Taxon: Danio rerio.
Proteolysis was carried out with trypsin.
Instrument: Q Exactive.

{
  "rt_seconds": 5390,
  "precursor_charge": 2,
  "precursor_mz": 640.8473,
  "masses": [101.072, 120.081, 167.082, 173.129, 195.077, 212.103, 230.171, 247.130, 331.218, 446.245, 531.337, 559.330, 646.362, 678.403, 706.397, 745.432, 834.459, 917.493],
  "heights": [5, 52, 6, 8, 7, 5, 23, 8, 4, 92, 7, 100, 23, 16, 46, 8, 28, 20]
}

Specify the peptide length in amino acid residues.
A total of 9 residues.

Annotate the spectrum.
mz,ion
101.072,imm Q
120.081,imm F
230.171,whole tag
247.130,y2
331.218,b1
446.245,b2
531.337,a3
559.330,b3
678.403,a4
706.397,b4
834.459,b5
917.493,b6-H2O

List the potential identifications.
[TMT6plex]-TDIFQTVDL (confidence 99%)

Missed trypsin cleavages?
No, none.

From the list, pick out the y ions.
y2.

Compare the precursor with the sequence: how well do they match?
The calculated m/z comes out at 640.8504, for an error of -4.9 ppm.

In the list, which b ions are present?
b1, b2, b3, b4 and b5.